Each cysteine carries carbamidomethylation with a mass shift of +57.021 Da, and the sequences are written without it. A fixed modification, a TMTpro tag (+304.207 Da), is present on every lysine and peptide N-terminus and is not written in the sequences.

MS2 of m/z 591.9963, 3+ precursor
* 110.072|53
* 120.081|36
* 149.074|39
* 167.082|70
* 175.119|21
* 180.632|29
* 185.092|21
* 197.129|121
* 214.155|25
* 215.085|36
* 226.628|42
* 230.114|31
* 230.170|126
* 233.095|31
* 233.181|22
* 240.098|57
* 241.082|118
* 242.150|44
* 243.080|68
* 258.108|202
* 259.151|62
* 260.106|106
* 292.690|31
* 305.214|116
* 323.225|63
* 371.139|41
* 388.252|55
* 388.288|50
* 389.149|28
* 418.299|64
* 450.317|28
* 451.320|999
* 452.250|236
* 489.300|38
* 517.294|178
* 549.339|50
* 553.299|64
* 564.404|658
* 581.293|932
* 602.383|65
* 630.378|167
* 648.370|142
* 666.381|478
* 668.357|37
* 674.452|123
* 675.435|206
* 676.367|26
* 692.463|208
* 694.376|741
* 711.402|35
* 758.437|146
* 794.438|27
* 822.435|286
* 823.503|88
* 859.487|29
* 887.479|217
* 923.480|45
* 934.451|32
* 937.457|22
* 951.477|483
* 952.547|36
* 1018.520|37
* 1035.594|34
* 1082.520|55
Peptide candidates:
* M(+15.99)EIQEMQLK, 50%
* M(+15.99)ELQEMQLK, 45%
These differ only by I and L, which have the same mass.
Fragment annotation (first sequence):
ion	m/z
y1 +K	451.320
y2 +L	564.404
y3 +Q	692.463
y4 +M	823.503
y5 +E	952.547
b1 +M(+15.99)	452.250
b2 +E	581.293
b3 +I	694.376
b4 +Q	822.435
b5 +E	951.477
b6 +M	1082.520
y3-H2O	674.452
y3-NH3	675.435
b2-CH4SO	517.294
b3-CH4SO	630.378
b3-H2O	676.367
b4-CH4SO	758.437
b5-CH4SO	887.479
b5-NH3	934.451
b6-CH4SO	1018.520
a2	553.299
a3	666.381
a4	794.438
a5	923.480
int(IQ-CO)	214.155
int(QE-CO)	230.114
int(QE-H2O)	240.098
int(IQ)	242.150
int(QE)	258.108
int(MQ)	260.106
int(QEM-H2O)	371.139
int(QEM)	389.149
cleaved tag	305.214

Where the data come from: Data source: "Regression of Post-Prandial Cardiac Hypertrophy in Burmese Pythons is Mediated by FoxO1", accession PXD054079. The sample was taken from Python bivittatus. Sample conditions: material: heart ventricle tissue; mixed: pooled feeding timepoints (TMT multiplex). Protease used: trypsin. MS instrument: Q Exactive HF-X. The peak lists were processed by MaxQuant, which moves fragments of known charge to their 1+ m/z.